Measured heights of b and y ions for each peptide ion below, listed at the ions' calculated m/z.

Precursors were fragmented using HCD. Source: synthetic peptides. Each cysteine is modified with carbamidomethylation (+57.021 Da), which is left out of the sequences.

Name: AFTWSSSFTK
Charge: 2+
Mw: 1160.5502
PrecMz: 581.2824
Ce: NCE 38
masses: [656.325, 219.113, 248.160, 842.404, 943.452, 569.293, 395.229, 482.261, 147.113, 320.160, 1090.520, 421.706, 506.240]
heights: [100, 47, 37, 37, 33, 29, 22, 19, 17, 12, 1, 1, 1]
assignment: ["y6", "b2", "y2", "y7", "y8", "y5", "y3", "y4", "y1", "b3", "y9", "y7²⁺", "b4"]

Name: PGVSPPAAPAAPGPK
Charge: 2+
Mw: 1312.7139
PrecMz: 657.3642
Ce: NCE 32
masses: [487.277, 973.547, 876.494, 155.081, 398.240, 341.182, 637.367, 254.150, 1060.579, 244.166, 438.751, 708.404, 438.235, 779.441, 147.113, 469.277, 301.187, 677.362, 530.793, 916.489, 845.452]
heights: [100, 58, 45, 42, 32, 28, 28, 26, 20, 20, 18, 11, 10, 8, 6, 5, 4, 4, 4, 3, 2]
assignment: ["y11²⁺", "y11", "y10", "b2", "y4", "b4", "y7", "b3", "y12", "y2", "y10²⁺", "y8", "b5", "y9", "y1", "y5", "y3", "b8", "y12²⁺", "b11", "b10"]

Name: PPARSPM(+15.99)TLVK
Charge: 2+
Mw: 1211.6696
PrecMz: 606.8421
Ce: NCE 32
masses: [607.348, 484.255, 147.113, 533.789, 427.713, 246.181, 558.316, 967.503]
heights: [100, 95, 76, 51, 48, 34, 33, 32]
assignment: ["y5", "b9²⁺", "y1", "b10²⁺", "b8²⁺", "y2", "y10²⁺", "b9"]

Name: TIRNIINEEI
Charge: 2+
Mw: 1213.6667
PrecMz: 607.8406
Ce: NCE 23
masses: [711.451, 954.537, 477.772, 825.494, 1083.579, 542.293, 598.367, 132.102, 261.145, 504.230, 413.251, 215.139, 1000.542, 390.187, 617.314, 371.240, 485.283, 356.229]
heights: [100, 65, 47, 40, 39, 33, 27, 24, 16, 15, 10, 8, 7, 6, 6, 4, 3, 2]
assignment: ["b6", "b8", "b8²⁺", "b7", "b9", "b9²⁺", "b5", "y1", "y2", "y4", "b7²⁺", "b2", "y8", "y3", "y5", "b3", "b4", "b6²⁺"]

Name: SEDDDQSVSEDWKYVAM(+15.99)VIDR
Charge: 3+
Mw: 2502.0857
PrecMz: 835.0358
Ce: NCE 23
masses: [814.393, 1144.013, 217.082, 907.443, 863.927, 720.371, 332.109, 1086.499, 1028.986, 971.472, 649.334, 648.842, 982.503, 562.163, 447.136, 690.221, 706.356, 770.877, 842.834, 777.253, 555.802, 175.119, 403.230, 892.368, 502.298, 290.146, 360.689]
heights: [100, 92, 77, 64, 33, 33, 26, 23, 23, 22, 22, 20, 17, 17, 15, 14, 11, 11, 8, 8, 8, 5, 4, 3, 3, 3, 2]
assignment: ["y13²⁺", "y19²⁺", "b2", "y15²⁺", "y14²⁺", "y6", "b3", "y18²⁺", "y17²⁺", "y16²⁺", "y5", "y10²⁺", "y8", "b5", "b4", "b6", "y11²⁺", "y12²⁺", "b14²⁺", "b7", "y9²⁺", "y1", "y3", "b15²⁺", "y4", "y2", "y6²⁺"]

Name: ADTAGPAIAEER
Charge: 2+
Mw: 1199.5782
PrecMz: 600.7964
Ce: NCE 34
masses: [842.437, 785.415, 504.241, 288.119, 393.211, 913.474, 304.162, 187.071, 617.325, 175.119, 688.362, 433.204, 416.178, 421.722, 1014.521, 359.156, 768.389, 584.267, 1129.548, 513.230, 507.764, 457.241, 697.352, 565.278, 897.431]
heights: [100, 74, 49, 41, 39, 27, 27, 26, 25, 18, 16, 9, 8, 8, 7, 3, 2, 2, 1, 1, 1, 1, 1, 1, 1]
assignment: ["y8", "y7", "y4", "b3", "y7²⁺", "y9", "y2", "b2", "y5", "y1", "y6", "y3", "b5", "y8²⁺", "y10", "b4", "b9", "b7", "y11", "b6", "y10²⁺", "y9²⁺", "b8", "y11²⁺", "b10"]

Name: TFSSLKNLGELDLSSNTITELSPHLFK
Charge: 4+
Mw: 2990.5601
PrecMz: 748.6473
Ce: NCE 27
masses: [1071.583, 249.123, 787.415, 728.409, 901.470, 641.377, 653.338, 915.155, 970.536, 843.957, 743.899, 1077.557, 539.282, 841.493, 294.181, 700.383, 904.457, 778.409, 958.012, 643.361, 1184.667, 147.113, 525.279, 891.493, 536.295, 485.771, 1305.668, 819.439, 639.011, 336.155, 592.837, 407.265, 595.824, 474.761]
heights: [100, 94, 90, 75, 69, 57, 51, 48, 48, 47, 44, 41, 30, 30, 29, 29, 29, 26, 23, 21, 21, 20, 19, 17, 16, 15, 14, 14, 12, 9, 9, 8, 8, 7]
assignment: ["y9", "b2", "y14²⁺", "y6", "y16²⁺", "y5", "b12²⁺", "y25³⁺", "y8", "y15²⁺", "y13²⁺", "b10", "b10²⁺", "y7", "y2", "y12²⁺", "b17²⁺", "b7", "y17²⁺", "y11²⁺", "y10", "y1", "y14³⁺", "b8", "y9²⁺", "y8²⁺", "b12", "y22³⁺", "y17³⁺", "b3", "y10²⁺", "y3", "b11²⁺", "b9²⁺"]

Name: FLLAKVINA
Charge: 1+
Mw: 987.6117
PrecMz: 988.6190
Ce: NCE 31
masses: [672.444, 374.244, 785.528, 261.160, 445.281, 573.376, 544.345]
heights: [100, 51, 40, 34, 31, 16, 13]
assignment: ["b6", "b3", "b7", "b2", "b4", "b5", "y5"]

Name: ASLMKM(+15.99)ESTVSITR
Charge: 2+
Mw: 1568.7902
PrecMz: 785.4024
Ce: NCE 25
masses: [1039.509, 584.306, 649.826, 892.473, 272.160, 1167.604, 706.368, 476.283, 763.431, 403.201, 175.119, 749.884, 807.374, 276.167, 1094.522, 1298.644, 678.331, 676.399, 575.351, 531.296]
heights: [100, 75, 54, 50, 48, 47, 46, 38, 36, 28, 24, 23, 17, 15, 14, 13, 12, 11, 11, 10]
assignment: ["y9", "y10²⁺", "y11²⁺", "y8", "b3", "y10", "y12²⁺", "y4", "y7", "b4", "y1", "y13²⁺", "b7", "y2", "b10", "y11", "b6", "y6", "y5", "b5"]